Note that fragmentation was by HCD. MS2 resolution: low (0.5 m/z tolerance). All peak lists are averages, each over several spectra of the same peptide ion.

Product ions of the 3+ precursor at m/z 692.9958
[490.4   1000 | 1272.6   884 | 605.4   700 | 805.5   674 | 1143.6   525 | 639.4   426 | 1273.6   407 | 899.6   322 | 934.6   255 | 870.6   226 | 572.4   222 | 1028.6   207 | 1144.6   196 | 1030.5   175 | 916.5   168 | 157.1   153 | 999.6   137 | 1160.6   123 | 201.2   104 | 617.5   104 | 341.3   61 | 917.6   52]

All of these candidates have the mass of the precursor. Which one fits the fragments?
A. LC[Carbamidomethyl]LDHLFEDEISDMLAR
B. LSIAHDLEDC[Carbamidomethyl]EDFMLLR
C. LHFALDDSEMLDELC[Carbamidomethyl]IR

The peptide is LC[Carbamidomethyl]LDHLFEDEISDMLAR (A). In terms of matched b and y ions, the counts are 11 for A, 1 for B and 4 for C.

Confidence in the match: firm
Labelled peaks:
mz,ion
157.1,y1-18
341.3,y3-18
490.4,y4
572.4,b9^2
605.4,y5
639.4,b5
805.5,y7
899.6,b7
916.5,b15^2 or y8-18
934.6,y8
1028.6,b8
1143.6,b9
1144.6,b9+i
1160.6,y10-18
1272.6,b10
1273.6,b10+i